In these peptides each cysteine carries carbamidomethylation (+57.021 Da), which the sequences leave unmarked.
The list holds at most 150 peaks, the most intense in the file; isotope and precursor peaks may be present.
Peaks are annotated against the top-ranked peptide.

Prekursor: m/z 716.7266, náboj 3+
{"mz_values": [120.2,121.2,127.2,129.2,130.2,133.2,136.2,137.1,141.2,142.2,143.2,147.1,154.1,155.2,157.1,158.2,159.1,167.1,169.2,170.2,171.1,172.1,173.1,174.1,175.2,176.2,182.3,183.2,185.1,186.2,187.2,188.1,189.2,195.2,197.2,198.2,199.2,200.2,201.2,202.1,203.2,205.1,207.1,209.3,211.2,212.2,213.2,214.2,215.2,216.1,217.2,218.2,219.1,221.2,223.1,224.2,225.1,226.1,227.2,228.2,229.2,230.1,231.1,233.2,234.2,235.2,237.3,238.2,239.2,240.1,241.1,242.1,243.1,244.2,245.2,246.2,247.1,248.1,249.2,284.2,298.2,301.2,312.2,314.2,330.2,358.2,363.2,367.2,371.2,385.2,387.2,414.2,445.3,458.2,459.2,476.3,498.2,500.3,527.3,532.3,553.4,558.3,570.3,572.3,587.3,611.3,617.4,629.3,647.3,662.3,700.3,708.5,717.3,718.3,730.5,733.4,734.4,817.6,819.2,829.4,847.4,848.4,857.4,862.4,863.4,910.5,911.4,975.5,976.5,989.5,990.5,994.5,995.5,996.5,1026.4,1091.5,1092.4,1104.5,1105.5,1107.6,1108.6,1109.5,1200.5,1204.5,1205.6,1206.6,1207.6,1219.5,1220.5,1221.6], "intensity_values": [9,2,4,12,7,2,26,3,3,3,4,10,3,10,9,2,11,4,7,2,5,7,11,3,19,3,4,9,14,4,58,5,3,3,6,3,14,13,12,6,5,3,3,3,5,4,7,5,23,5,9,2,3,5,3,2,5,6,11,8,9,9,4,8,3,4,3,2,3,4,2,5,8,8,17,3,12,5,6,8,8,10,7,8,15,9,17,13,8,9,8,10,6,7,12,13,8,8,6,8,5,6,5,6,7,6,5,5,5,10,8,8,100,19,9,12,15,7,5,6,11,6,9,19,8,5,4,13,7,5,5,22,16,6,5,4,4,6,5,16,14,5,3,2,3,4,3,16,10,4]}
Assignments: 147.1 y1, 445.3 y4, 817.6 y16++, 330.2 b3, 387.2 b4, 458.2 b5, 857.4 b10, 617.4 b14++, 187.2 y2-NH3, 183.2 b2-H2O, 312.2 b3-H2O, 173.1 a2, 120.2 immonium F
Proposed sequence: TVEGAGSIAAATGFVKKDQLGK - 99%
Chemical formula: C94H158N26O31
Calculated mass: 2147.1586 Da
Protein match: Alpha-synuclein (SNCA, P37840)
Organism: Homo sapiens
Observed mass: 2147.158 Da

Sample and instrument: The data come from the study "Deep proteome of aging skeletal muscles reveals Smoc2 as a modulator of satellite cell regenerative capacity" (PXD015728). The sample was taken from Homo sapiens. Proteins were subjected to digestion with trypsin. Tandem mass spectra were obtained on Orbitrap Fusion Lumos. Fragment tolerance: 0.5 m/z.